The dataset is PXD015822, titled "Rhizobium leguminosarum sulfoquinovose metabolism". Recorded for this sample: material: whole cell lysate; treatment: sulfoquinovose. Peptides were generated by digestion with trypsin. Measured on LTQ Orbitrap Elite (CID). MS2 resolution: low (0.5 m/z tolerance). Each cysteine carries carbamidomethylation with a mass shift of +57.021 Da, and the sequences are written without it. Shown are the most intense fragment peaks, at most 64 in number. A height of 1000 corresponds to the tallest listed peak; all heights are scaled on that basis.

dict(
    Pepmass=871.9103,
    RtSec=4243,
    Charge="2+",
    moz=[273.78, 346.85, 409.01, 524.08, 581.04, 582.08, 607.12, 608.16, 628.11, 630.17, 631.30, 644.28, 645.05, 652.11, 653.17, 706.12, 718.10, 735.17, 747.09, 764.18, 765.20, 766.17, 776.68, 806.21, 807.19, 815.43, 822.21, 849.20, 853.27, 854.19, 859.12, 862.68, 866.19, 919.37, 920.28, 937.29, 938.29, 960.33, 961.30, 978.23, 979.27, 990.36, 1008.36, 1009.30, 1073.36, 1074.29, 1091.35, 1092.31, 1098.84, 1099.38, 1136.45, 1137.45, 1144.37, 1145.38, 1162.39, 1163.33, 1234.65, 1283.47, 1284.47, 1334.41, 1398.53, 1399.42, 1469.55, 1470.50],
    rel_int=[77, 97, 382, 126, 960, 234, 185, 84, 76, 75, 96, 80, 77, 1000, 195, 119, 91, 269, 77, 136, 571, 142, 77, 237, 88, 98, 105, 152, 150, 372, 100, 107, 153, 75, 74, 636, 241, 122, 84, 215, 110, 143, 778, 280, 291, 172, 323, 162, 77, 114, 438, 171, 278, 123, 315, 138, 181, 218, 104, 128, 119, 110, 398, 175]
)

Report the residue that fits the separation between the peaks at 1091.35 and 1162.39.
The two peaks differ by 71.04; this matches alanine (A), residue mass 71.04.

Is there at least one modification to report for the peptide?
None.

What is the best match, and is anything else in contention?
LCADFQAATLAGDYAR
Confidence in the match: secure

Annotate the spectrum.
652.11 (y6), 581.04 (y5), 1008.36 (y10), 937.29 (y9), 765.20 (y7), 1136.45 (y11), 1469.55 (y14), 409.01 (y3), 1091.35 (b10), 1162.39 (b11), 1073.36 (b10-H2O), 1009.30 (y10 iso1), 1144.37 (b11-H2O), 735.17 (b6), 938.29 (y9 iso1), 806.21 (b7), 582.08 (y5 iso1), 1283.47 (y12), 978.23 (b9), 653.17 (y6 iso1), 607.12 (b5), 1470.50 (y14 iso1), 1137.45 (y11 iso1), 1092.31 (b10 iso1), 866.19 (y8), 849.20 (a8 or y8-NH3), 990.36 (y10-H2O), 766.17 (y7 iso1), 1163.33 (b11 iso1), 1334.41 (b13), 524.08 (y4), 960.33 (b9-H2O), 1398.53 (y13), 1399.42 (y13 iso1), 979.27 (b9 iso1), 862.68 (prec-H2O^2), 1284.47 (y12 iso1), 859.12 (b8-H2O), 815.43 (y15^2), 718.10 (b6-NH3), 807.19 (b7 iso1), 608.16 (b5 iso1), 747.09 (y7-H2O), 273.78 (b2), 919.37 (y9-H2O)

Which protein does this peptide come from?
4-hydroxy-tetrahydrodipicolinate synthase (dapA, A0A179BXP1, Rhizobium leguminosarum), residues 214 to 229 (not unique: other genes encoding it, 1).

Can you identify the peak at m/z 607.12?
At m/z 607.12: b5, corresponding to the first 5 residues (LCADF), charge 1+.